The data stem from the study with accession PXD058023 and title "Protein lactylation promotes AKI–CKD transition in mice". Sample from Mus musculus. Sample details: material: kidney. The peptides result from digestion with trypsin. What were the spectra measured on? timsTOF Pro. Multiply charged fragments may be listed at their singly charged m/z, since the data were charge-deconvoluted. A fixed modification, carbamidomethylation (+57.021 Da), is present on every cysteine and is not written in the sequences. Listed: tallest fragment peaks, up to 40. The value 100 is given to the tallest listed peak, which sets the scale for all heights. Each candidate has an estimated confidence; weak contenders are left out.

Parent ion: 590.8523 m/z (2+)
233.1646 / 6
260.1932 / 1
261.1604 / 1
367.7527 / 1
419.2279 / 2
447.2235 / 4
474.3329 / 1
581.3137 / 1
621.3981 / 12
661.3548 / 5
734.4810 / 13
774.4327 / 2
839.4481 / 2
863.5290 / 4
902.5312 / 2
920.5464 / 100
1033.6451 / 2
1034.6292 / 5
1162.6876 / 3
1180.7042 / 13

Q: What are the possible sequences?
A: FIGELFK[+86.0368]LK
Certainty: 90%

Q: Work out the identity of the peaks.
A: a2 233.16, y2 260.19, b2 261.16, a4 419.23, b4 447.22, y3 474.33, y4 621.40, y5 734.48, y6 863.53, y7-H2O 902.53, y7 920.55, y8 1033.65, p 1180.70

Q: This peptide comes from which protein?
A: Eukaryotic translation initiation factor 4 gamma 3 (Eif4g3, Q80XI3), residues 890 to 898; the same sequence is also encoded elsewhere (other genes: 1).

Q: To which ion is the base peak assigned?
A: m/z 920.5464 corresponds to y7, i.e. the last 7 residues (GELFKLK), charge 1+.

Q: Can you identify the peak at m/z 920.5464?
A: Ion: y7. m/z: 920.5464. Corresponds to the last 7 residues (GELFKLK), charge 1+.